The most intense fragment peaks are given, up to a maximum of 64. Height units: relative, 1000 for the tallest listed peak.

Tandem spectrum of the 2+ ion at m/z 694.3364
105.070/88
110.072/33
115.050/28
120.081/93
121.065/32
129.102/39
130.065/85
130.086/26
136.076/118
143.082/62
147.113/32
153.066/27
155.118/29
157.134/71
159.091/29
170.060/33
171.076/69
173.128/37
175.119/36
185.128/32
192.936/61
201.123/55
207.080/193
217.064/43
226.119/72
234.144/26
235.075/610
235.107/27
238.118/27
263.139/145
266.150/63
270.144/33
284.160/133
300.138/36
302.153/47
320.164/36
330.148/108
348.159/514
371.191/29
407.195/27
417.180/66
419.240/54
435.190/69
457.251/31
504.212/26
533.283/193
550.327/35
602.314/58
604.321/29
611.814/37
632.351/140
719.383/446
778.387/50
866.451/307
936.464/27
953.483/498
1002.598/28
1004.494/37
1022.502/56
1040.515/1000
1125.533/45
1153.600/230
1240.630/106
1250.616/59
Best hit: M[+15.9949]SLSSFSVNRPF - 99%
Modifications: oxidation on M1
Chemical formula: C61H94N16O19S
Mass error: -1.4 ppm
Explained intensity: 79%
Cleavages seen: 10 of 11
Protein: Alpha-2-antiplasmin (SERPINF2, P08697)
Organism: Homo sapiens
Peak identities: imm F = 120.08; b2-CH4SO = 171.08; int SL-CO = 173.13; int SL = 201.12; a2 = 207.08; b2-H2O = 217.06; b2 = 235.08; int SF = 235.11; y2 = 263.14; b3-CH4SO = 284.16; a3 = 320.16; b3-H2O = 330.15; b3 = 348.16; b4-CH4SO = 371.19; a4 = 407.20; b4-H2O = 417.18; y3 = 419.24; b4 = 435.19; int SVNR = 457.25; b5-H2O = 504.21; y4 = 533.28; y11-H2O^2 = 611.81; y5 = 632.35; y6 = 719.38; y7 = 866.45; y8-NH3 = 936.46; y8 = 953.48; y9-H2O = 1022.50; y9 = 1040.52; b10 = 1125.53; y10 = 1153.60; y11 = 1240.63

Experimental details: Species: Homo sapiens. Recorded for this sample: extract: depleted plasma, basic reversed-phase peptide fraction; fraction: 4. Acquired with HCD fragmentation.